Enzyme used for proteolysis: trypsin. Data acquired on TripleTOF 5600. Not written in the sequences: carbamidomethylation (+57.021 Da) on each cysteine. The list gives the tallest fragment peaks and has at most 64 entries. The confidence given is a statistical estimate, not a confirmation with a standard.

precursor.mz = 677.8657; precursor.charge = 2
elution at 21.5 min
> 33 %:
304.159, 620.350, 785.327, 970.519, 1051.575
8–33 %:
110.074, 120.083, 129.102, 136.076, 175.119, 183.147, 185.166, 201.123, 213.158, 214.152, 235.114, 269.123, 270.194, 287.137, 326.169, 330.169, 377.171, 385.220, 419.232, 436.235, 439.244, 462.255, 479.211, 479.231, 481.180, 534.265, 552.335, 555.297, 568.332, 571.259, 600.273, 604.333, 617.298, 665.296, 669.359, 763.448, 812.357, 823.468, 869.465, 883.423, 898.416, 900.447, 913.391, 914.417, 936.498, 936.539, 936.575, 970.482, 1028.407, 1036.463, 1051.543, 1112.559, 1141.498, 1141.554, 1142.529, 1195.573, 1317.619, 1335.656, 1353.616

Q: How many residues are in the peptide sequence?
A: Number of residues: 11.

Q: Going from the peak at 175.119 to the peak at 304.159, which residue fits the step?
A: The peaks are 129.040 apart, matching glutamate (E) with residue mass 129.043.

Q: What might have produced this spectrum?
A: DIRPVLELDER (99%)

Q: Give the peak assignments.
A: 175.119 [y1], 201.123 [a2], 287.137 [y2-NH3], 304.159 [y2], 385.220 [b3], 552.335 [int PVLEL], 555.297 [y9-NH3(2+)], 620.350 [y10(2+)], 669.359 [parent-NH3(2+)], 823.468 [b7], 936.539 [b8], 970.519 [y8], 1051.575 [b9]

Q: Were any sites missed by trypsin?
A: No site was missed.

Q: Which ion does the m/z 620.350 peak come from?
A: At m/z 620.350 the ion is y10(2+), which denotes the last 10 residues (IRPVLELDER), charge 2+.

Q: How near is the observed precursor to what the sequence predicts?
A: Computed m/z 677.8699, giving -6.2 ppm error.